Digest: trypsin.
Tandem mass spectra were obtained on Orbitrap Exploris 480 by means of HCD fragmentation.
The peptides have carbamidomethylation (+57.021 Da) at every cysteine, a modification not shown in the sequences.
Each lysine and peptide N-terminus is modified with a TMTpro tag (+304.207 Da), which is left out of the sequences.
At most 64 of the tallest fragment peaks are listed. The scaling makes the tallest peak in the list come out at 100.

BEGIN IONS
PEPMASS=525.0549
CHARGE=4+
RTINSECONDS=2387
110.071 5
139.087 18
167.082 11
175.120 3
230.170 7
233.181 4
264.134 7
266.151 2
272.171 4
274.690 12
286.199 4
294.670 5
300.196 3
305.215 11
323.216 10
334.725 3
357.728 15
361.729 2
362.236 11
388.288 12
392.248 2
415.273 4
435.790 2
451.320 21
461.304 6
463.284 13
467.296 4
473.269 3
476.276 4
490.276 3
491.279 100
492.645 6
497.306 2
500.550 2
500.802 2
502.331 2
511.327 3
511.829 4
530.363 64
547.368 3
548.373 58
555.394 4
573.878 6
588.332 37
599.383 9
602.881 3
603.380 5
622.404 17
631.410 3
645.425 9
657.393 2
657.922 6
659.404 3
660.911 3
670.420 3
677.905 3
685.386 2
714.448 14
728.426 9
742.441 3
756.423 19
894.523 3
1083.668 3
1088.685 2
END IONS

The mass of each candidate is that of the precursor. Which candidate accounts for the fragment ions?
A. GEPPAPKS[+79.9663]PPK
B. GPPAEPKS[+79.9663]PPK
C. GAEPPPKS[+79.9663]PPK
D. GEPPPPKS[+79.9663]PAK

A, peptide GEPPAPKS[+79.9663]PPK.

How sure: 0.99
Fragment matches: b2 at 491.279, y2-H2O at 530.363, y2 at 548.373, b3 at 588.332, y1 at 451.320, b5 at 756.423, y6-H3PO4++ at 622.404, y4-H3PO4++ at 357.728, y4-H3PO4 at 714.448, a2 at 463.284, y2++ at 274.690, b1 at 362.236, cleaved tag at 305.215, y3++ at 323.216, a5 at 728.426, y3 at 645.425, y5-H3PO4++ at 573.878, y7-H3PO4++ at 657.922, b8-H3PO4++ at 677.905, b2-H2O at 473.269, b4 at 685.386, int PPA at 266.151, a4 at 657.393